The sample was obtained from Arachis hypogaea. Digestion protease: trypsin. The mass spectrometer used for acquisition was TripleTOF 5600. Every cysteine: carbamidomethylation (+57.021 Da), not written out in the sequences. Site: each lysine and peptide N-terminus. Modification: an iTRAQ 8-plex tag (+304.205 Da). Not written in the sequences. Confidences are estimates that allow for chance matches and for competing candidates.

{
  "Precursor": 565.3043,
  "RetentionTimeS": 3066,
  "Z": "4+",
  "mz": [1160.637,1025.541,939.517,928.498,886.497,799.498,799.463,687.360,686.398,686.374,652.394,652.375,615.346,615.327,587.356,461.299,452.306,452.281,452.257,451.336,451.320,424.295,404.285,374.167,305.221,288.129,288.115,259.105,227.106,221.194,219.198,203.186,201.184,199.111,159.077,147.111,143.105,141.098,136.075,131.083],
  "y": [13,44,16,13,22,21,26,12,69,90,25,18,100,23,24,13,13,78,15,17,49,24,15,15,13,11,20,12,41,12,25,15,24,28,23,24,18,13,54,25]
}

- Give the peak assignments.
  b2	615.346
b3	686.374
b1	452.281
Imm-Y	136.075
y1	451.320
y6	1025.541
b4	799.463
y3	652.394
SA-28 internal	131.083
a2	587.356
SA internal	159.077
b5	886.497
b6-18	939.517
y5	928.498

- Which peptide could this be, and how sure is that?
  FYAISAEFPEFSNK
Est. probability: 99%

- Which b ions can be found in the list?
  b1, b2, b3, b4 and b5.

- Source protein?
  Calreticulin (Ahy_A09g044816, A0A445BKU9), residues 79 to 92; number of other genes with the same peptide: 1.